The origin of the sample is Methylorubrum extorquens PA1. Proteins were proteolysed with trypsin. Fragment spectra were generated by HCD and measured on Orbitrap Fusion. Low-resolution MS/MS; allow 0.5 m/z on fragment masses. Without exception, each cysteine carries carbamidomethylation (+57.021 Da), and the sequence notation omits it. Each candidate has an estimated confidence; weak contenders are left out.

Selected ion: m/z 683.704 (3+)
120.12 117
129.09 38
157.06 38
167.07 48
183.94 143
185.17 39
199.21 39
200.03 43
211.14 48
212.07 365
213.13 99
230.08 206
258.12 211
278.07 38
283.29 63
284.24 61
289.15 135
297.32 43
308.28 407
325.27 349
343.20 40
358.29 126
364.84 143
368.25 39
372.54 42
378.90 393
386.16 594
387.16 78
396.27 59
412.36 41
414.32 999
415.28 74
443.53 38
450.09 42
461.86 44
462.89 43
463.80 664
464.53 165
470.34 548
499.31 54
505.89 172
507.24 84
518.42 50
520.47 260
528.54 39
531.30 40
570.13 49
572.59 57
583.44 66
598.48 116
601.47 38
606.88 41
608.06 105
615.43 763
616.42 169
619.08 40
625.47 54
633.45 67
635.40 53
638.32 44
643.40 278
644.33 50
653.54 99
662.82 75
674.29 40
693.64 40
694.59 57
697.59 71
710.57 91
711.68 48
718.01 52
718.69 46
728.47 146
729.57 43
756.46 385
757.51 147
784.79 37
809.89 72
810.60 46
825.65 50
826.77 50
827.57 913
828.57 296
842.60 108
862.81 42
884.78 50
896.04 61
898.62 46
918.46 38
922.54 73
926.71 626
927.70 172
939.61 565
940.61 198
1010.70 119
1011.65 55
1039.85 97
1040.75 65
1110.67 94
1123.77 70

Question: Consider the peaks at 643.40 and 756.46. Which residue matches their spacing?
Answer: For a gap of 113.06, the match is leucine or isoleucine (L/I), with residue mass 113.08.

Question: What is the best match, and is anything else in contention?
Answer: {"HGFTSLLAVIAPNLPCKPN": "99%"}

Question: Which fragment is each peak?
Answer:
120.12  F immonium
230.08  y2
308.28  y5(2+)
358.29  y3
364.84  y6(2+)
378.90  b7(2+)
414.32  b8(2+)
463.80  b9(2+)
470.34  y8(2+)
505.89  y9(2+)
518.42  y4
520.47  b10(2+)
615.43  y5
616.42  y5 M+1
643.40  b6
644.33  b6 M+1
718.01  b14(2+)
728.47  y6
729.57  y6 M+1
756.46  b7
757.51  b7 M+1
827.57  b8
828.57  b8 M+1
842.60  y7
922.54  y8-17
926.71  b9
927.70  b9 M+1
939.61  y8
940.61  y8 M+1
1010.70  y9
1011.65  y9 M+1
1110.67  b11
1123.77  y10